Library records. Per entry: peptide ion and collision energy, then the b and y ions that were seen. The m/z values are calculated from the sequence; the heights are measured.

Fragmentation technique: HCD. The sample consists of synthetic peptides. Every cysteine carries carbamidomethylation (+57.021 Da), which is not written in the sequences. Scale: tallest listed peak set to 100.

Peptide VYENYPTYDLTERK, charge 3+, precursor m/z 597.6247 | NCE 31
[1122.579, 100.0] <y9>
[561.793, 87.0] <y9(2+)>
[263.139, 52.2] <b2>
[761.415, 46.7] <y6>
[646.388, 34.4] <y5>
[533.304, 31.6] <y4>
[669.288, 23.4] <b5>
[643.325, 22.2] <y10(2+)>
[1025.526, 22.0] <y8>
[700.346, 21.8] <y11(2+)>
[924.479, 21.4] <y7>
[513.267, 21.2] <y8(2+)>
[147.113, 19.2] <y1>
[392.182, 12.9] <b3>
[432.257, 12.7] <y3>
[303.214, 11.3] <y2>
[764.868, 11.2] <y12(2+)>
[506.225, 9.2] <b4>
[1285.642, 7.8] <y10>
[846.399, 3.6] <y13(2+)>
[381.211, 3.1] <y6(2+)>
[1145.479, 3.0] <b9>
[1399.685, 2.5] <y11>
[323.698, 2.5] <y5(2+)>
[462.743, 2.3] <y7(2+)>
[822.881, 1.3] <b13(2+)>

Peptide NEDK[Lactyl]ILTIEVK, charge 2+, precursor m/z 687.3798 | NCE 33
[702.440, 100.0] <y6>
[815.524, 73.0] <y7>
[244.093, 66.8] <b2>
[147.113, 65.0] <y1>
[589.356, 61.4] <y5>
[1130.667, 53.5] <y9>
[359.120, 46.3] <b3>
[559.236, 35.4] <b4>
[246.181, 31.6] <y2>
[488.308, 25.7] <y4>
[375.224, 25.6] <y3>
[1015.640, 23.4] <y8>
[672.320, 6.7] <b5>

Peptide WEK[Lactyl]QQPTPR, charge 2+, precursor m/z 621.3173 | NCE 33
[926.505, 100.0] <y7>
[470.272, 86.7] <y4>
[1055.548, 63.0] <y8>
[726.389, 62.7] <y6>
[598.331, 40.7] <y5>
[272.172, 24.3] <y2>
[516.245, 21.8] <b3>
[316.129, 15.5] <b2>
[175.119, 9.6] <y1>
[373.219, 5.7] <y3>
[644.304, 5.3] <b4>
[463.756, 5.1] <y7(2+)>
[772.362, 2.7] <b5>

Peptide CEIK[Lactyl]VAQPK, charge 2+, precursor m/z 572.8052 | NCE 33
[244.166, 100.0] <y2>
[742.446, 83.6] <y6>
[855.530, 63.1] <y7>
[542.330, 56.7] <y5>
[443.261, 40.3] <y4>
[372.224, 11.7] <y3>
[147.113, 10.4] <y1>
[984.572, 10.3] <y8>
[428.269, 8.5] <y7(2+)>
[371.727, 6.1] <y6(2+)>
[499.752, 1.6] <b8(2+)>

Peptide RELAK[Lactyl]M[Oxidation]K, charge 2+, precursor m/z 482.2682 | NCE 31
[670.388, 100.0] <b5>
[147.113, 57.2] <y1>
[335.698, 42.7] <b5(2+)>
[294.148, 38.9] <y2>
[470.272, 36.7] <b4>
[817.424, 30.8] <b6>
[399.235, 14.4] <b3>
[286.151, 12.1] <b2>
[409.215, 10.3] <b6(2+)>
[494.264, 9.3] <y3>
[807.428, 6.0] <y6>
[565.301, 5.0] <y4>
[678.385, 4.5] <y5>

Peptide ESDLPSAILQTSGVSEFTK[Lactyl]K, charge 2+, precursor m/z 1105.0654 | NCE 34
[332.109, 100.0] <b3>
[1396.732, 87.5] <y12>
[1155.589, 78.7] <y10>
[811.420, 69.8] <y6>
[147.113, 43.6] <y1>
[1054.542, 42.2] <y9>
[448.277, 40.4] <y3>
[1283.648, 40.1] <y11>
[595.345, 39.6] <y4>
[347.229, 39.6] <y2>
[967.509, 37.1] <y8>
[1764.938, 31.6] <y16>
[1509.816, 25.3] <y13>
[813.399, 24.5] <b8>
[1398.711, 23.3] <b14>
[724.388, 22.3] <y5>
[700.315, 19.5] <b7>
[910.488, 14.9] <y7>
[217.082, 13.8] <b2>
[1580.853, 10.2] <y14>
[445.193, 9.0] <b4>